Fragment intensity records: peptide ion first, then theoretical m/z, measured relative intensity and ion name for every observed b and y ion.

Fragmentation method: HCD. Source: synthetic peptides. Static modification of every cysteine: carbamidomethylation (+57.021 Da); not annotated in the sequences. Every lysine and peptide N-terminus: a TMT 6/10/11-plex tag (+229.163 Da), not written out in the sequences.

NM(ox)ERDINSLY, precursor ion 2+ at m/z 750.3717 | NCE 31
182.08 224 y1
295.17 194 y2
344.21 194 b1
382.20 45 y3
446.21 537 b5++
491.25 75 b2
502.76 119 b6++
559.78 328 b7++
603.29 969 b8++
609.32 45 y5
620.29 149 b3
659.83 999 b9++
880.45 373 y7
891.42 104 b5
1004.50 60 b6
1009.49 253 y8
1118.55 60 b7
1156.53 45 y9
1205.58 75 b8

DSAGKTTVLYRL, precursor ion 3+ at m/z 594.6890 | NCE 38
132.10 50 y1
288.20 70 y2
345.20 430 b1
432.23 100 b2
451.27 80 y3
459.28 220 b5++
503.27 80 b3
509.80 160 b6++
560.32 579 b7++
564.35 70 y4
609.86 999 b8++
611.89 20 y8++
640.40 90 y9++
666.40 679 b9++
675.92 110 y10++
719.43 370 y11++
747.93 200 b10++
764.47 50 y6
865.51 50 y7

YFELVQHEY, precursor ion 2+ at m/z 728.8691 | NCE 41
182.08 30 y1
393.23 180 b1
448.18 60 y3
540.30 170 b2
669.34 999 b3
782.43 779 b4
881.50 310 b5
1009.56 120 b6

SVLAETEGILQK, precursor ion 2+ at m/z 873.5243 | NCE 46
317.20 999 b1
376.28 270 y1
416.27 699 b2
504.33 150 y2
529.35 470 b3
600.39 250 b4
617.42 100 y3
729.43 180 b5
787.52 30 y5
830.48 50 b6
959.52 50 b7
1016.55 80 b8

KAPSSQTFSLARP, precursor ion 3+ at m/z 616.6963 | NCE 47
116.07 559 y1
272.17 180 y2
294.22 859 b1++
329.74 470 b2++
343.21 180 y3
421.78 360 b4++
456.29 330 y4
465.29 410 b5++
529.32 999 b6++
543.32 340 y5
579.85 569 b7++
587.43 569 b1
653.38 170 b8++
658.47 250 b2
690.39 230 y6
696.90 110 b9++
791.44 260 y7
919.50 130 y8
929.58 80 b5
1006.53 120 y9
1093.56 160 y10
1190.62 250 y11

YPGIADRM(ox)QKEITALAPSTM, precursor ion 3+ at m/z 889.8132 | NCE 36
150.06 245 y1
251.11 724 y2
338.14 173 y3
393.23 999 b1
435.19 979 y4
490.29 20 b2
501.78 51 b7++
506.23 194 y5
547.31 41 b3
660.39 153 b4
731.43 51 b5
846.46 214 b6
882.48 71 b11++
911.49 20 y14++
939.02 41 b12++
989.55 133 b13++
1002.56 51 b7
1025.06 214 b14++
1081.61 194 b15++
1117.12 112 b16++
1138.10 31 y19++

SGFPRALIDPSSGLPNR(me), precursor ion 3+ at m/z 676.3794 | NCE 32
189.13 30 y1
387.73 30 b5++
400.23 10 y3
421.23 10 y8++
521.29 20 b3
536.33 20 b8++
593.84 999 b9++
657.37 20 y6
757.91 30 b13++
814.45 60 b14++
841.45 410 y8
920.00 20 b16++
956.48 20 y9

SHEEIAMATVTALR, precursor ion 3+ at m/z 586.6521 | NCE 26
175.12 100 y1
288.20 20 y2
292.16 60 b3++
317.20 10 b1
356.68 569 b4++
359.24 50 y3
413.22 549 b5++
431.74 20 y8++
448.74 999 b6++
454.26 50 b2
460.29 190 y4
514.26 210 b7++
549.78 170 b8++
559.36 160 y5
600.30 60 b9++
660.40 320 y6
712.35 110 b4
731.44 320 y7
825.43 40 b5
862.48 210 y8
896.47 70 b6
933.52 140 y9
1046.60 20 y10
1098.55 10 b8
1175.65 20 y11